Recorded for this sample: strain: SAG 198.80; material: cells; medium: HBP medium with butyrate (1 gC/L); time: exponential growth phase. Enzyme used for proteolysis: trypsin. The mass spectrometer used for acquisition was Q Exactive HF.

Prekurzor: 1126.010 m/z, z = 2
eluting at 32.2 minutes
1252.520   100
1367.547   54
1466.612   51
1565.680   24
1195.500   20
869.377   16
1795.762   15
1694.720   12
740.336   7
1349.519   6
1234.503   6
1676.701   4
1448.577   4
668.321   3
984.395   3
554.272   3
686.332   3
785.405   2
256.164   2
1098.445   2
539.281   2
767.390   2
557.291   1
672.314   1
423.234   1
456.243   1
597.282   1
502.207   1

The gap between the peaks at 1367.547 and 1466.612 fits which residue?
The gap is 99.065, which matches valine (V), residue mass 99.068.

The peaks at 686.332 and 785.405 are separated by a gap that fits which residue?
Observed difference: 99.073. Matching residue: valine (V). Residue mass: 99.068.

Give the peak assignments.
423.234 is y3 +FTR, 554.272 is y4 +M, 740.336 is y6 +GE, 869.377 is y7 +E, 984.395 is y8 +D, 1098.445 is y9 +N, 1195.500 is y10 +P, 1252.520 is y11 +G, 1367.547 is y12 +D, 1466.612 is y13 +V, 1565.680 is y14 +V, 1694.720 is y15 +E, 1795.762 is y16 +T, 256.164 is b3 +ALA, 456.243 is b5 +AE, 557.291 is b6 +T, 686.332 is b7 +E, 785.405 is b8 +V, 1234.503 is y11-H2O, 1676.701 is y15-H2O, 539.281 is b6-H2O, 668.321 is b7-H2O, 767.390 is b8-H2O

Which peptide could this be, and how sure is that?
  ALAAETEVVDGPNDEGEMFTR (0.99)

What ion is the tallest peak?
Ion: y11. m/z: 1252.520. Corresponds to the last 11 residues (GPNDEGEMFTR), charge 1+.

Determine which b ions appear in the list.
b3, b5, b6, b7 and b8.

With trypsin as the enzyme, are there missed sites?
None present.